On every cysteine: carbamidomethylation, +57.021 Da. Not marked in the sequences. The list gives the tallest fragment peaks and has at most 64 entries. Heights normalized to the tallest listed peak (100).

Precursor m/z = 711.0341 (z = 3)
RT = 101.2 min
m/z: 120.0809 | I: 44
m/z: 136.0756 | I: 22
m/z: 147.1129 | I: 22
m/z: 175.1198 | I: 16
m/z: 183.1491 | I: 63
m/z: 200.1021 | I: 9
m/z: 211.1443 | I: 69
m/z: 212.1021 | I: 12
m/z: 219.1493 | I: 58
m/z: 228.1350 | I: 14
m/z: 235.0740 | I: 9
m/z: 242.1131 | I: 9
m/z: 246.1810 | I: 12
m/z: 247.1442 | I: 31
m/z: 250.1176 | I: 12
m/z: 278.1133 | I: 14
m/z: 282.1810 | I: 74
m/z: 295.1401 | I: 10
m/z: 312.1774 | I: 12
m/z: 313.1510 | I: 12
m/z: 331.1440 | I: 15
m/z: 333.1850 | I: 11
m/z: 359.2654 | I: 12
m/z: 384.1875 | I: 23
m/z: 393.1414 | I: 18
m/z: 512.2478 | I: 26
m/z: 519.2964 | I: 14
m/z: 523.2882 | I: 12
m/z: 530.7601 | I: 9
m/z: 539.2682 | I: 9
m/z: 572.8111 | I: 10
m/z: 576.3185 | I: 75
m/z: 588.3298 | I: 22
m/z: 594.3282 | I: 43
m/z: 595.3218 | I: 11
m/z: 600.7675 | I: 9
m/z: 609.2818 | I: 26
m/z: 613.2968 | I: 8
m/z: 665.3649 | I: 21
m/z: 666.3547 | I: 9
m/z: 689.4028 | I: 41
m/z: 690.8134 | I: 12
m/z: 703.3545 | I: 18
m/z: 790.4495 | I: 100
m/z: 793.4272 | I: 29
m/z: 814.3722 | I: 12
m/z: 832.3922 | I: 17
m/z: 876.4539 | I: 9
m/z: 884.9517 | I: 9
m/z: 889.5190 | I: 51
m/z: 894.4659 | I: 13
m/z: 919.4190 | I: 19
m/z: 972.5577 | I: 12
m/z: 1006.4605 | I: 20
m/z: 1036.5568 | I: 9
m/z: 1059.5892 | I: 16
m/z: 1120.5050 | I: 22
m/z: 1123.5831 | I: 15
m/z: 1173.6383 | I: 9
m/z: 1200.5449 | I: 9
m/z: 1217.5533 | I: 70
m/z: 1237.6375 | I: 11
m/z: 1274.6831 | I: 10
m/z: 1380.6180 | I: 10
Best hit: PLAPGSAAQTNSM[+15.9949]VTLGCLVK (99%)
Modified residues: oxidation on M13; Error: -0.4 ppm; Explained intensity: 58%; Bond coverage: 17 of 20; Neutral mass: 2130.080 Da; Termini: one end was not made by the enzyme; Order not shown by the fragments: P1-L2, P4-S6
Fragment annotation: 147.1129 [y1], 183.1491 [a2], 200.1021 [int. AQ], 211.1443 [b2], 235.0740 [int. SM[+15.9949]], 242.1131 [int. PGS], 246.1810 [y2], 282.1810 [b3], 313.1510 [int. APGS], 331.1440 [int. LGC], 359.2654 [y3], 384.1875 [int. PGSAA], 512.2478 [int. PGSAAQ], 519.2964 [y4], 523.2882 [b6], 576.3185 [y5], 594.3282 [b7], 665.3649 [b8], 689.4028 [y6], 790.4495 [y7], 793.4272 [b9], 876.4539 [b10-H2O], 889.5190 [y8], 894.4659 [b10], 972.5577 [y9-CH4SO], 1036.5568 [y9], 1059.5892 [y10-CH4SO], 1123.5831 [y10], 1173.6383 [y11-CH4SO], 1237.6375 [y11], 1274.6831 [y12-CH4SO]

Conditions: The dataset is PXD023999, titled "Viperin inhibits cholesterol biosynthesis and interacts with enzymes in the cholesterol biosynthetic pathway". The sample originates from Homo sapiens. Conditions of this sample: strain: HEK293T; material: cells; genotype: 3x-FLAG-viperin overexpression; treatment: anti-FLAG pull-down; extract: anti-FLAG immunoprecipitation. Proteolysis: trypsin. The instrument in this experiment was Orbitrap Fusion; ions were fragmented by HCD.